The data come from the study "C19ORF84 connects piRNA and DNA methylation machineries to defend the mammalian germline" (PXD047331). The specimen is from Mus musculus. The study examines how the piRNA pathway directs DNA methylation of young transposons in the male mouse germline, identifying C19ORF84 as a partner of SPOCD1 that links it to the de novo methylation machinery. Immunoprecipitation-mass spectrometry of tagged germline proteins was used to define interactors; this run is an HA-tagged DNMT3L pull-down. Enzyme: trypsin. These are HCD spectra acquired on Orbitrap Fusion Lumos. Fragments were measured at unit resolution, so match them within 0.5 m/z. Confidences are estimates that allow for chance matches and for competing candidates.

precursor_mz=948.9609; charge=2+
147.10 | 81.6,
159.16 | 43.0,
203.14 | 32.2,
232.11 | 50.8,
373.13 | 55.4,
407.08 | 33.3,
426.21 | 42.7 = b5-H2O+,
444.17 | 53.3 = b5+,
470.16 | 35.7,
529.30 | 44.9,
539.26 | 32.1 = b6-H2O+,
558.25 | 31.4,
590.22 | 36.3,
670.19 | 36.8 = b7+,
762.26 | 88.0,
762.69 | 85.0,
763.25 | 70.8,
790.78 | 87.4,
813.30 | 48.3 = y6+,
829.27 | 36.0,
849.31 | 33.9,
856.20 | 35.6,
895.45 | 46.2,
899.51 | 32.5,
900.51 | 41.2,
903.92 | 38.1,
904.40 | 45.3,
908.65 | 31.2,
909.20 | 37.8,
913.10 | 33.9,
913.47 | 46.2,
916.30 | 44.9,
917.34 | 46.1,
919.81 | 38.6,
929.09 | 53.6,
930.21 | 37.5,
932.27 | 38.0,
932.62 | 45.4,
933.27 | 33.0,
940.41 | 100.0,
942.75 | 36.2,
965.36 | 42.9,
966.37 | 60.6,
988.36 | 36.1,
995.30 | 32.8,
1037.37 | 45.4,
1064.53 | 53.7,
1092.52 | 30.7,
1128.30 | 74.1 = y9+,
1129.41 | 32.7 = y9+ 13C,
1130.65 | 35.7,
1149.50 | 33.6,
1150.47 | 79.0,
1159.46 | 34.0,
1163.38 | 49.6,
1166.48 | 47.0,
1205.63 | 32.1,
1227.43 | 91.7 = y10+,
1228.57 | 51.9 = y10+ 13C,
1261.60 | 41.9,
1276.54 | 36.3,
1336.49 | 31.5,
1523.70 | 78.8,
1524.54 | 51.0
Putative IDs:
1) SPTTGIIVSDLTM[+15.9949]EM[+15.9949]NR: 70%
2) TGLTPLM[+15.9949]EAASGGYAEVGR picked at isotope +1: 15%
The fragments do not clearly separate these candidates.